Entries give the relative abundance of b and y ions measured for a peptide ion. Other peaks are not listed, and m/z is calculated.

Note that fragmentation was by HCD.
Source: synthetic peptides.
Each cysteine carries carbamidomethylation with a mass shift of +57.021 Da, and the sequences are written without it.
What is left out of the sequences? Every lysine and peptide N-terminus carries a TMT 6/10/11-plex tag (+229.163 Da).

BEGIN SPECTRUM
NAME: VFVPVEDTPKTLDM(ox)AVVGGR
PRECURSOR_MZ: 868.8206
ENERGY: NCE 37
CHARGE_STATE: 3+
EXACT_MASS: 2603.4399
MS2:
175.119:160 "y(1)"
232.140:30 "y(2)"
289.162:100 "y(3)"
329.239:709 "b(1)"
388.230:80 "y(4)"
476.307:999 "b(2)"
487.299:40 "y(5)"
558.336:90 "y(6)"
575.375:919 "b(3)"
672.428:20 "b(4)"
705.371:60 "y(7)"
744.924:40 "y(12)²⁺"
771.497:80 "b(5)"
785.966:40 "b(10)²⁺"
795.448:70 "y(13)²⁺"
836.490:40 "b(11)²⁺"
893.032:30 "b(12)²⁺"
900.539:40 "b(6)"
950.545:100 "b(13)²⁺"
1015.566:190 "b(7)"
1116.614:20 "b(8)"
END SPECTRUM

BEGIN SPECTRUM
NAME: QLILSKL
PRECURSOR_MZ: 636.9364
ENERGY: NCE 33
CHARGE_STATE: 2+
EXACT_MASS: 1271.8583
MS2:
358.229:689 "b(1)"
471.313:490 "b(2)"
489.360:270 "y(2)"
571.389:799 "b(6)²⁺"
576.392:989 "y(3)"
584.397:999 "b(3)"
689.476:989 "y(4)"
697.481:549 "b(4)"
784.513:170 "b(5)"
802.560:370 "y(5)"
915.644:370 "y(6)"
END SPECTRUM

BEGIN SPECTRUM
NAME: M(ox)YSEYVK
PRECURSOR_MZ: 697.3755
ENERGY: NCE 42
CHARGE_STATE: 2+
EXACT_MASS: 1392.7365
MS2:
376.276:999 "y(1)"
377.206:166 "b(1)"
475.344:428 "y(2)"
540.269:24 "b(2)"
638.407:404 "y(3)"
756.344:48 "b(4)"
767.450:190 "y(4)"
854.482:214 "y(5)"
919.407:24 "b(5)"
1017.545:214 "y(6)"
END SPECTRUM

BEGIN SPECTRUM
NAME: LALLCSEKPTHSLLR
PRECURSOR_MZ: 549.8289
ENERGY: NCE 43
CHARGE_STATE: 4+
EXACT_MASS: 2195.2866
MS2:
175.119:210 "y(1)"
288.203:40 "y(2)"
313.193:80 "y(5)²⁺"
343.254:290 "b(1)"
363.716:10 "y(6)²⁺"
401.287:60 "y(3)"
412.243:20 "y(7)²⁺"
414.291:999 "b(2)"
488.319:260 "y(4)"
527.375:969 "b(3)"
590.872:100 "y(8)²⁺"
625.378:130 "y(5)"
640.460:270 "b(4)"
655.393:40 "y(9)²⁺"
687.415:70 "b(8)²⁺"
698.909:130 "y(10)²⁺"
726.426:80 "y(6)"
778.924:110 "y(11)²⁺"
800.490:40 "b(5)"
823.478:190 "y(7)"
835.466:10 "y(12)²⁺"
887.522:10 "b(6)"
1016.565:20 "b(7)"
END SPECTRUM

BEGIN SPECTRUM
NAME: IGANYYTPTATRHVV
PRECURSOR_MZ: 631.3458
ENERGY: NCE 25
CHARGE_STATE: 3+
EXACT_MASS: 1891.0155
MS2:
217.155:40 "y(2)"
354.214:20 "y(3)"
392.227:10 "y(7)²⁺"
440.754:799 "y(8)²⁺"
471.313:10 "b(3)"
491.277:260 "y(9)²⁺"
510.315:20 "y(4)"
572.809:50 "y(10)²⁺"
585.356:320 "b(4)"
611.362:70 "y(5)"
682.399:70 "y(6)"
748.419:659 "b(5)"
769.912:30 "b(12)²⁺"
783.447:100 "y(7)"
838.441:150 "b(13)²⁺"
880.500:999 "y(8)"
911.482:270 "b(6)"
981.548:190 "y(9)"
1012.530:310 "b(7)"
1144.611:20 "y(10)"
END SPECTRUM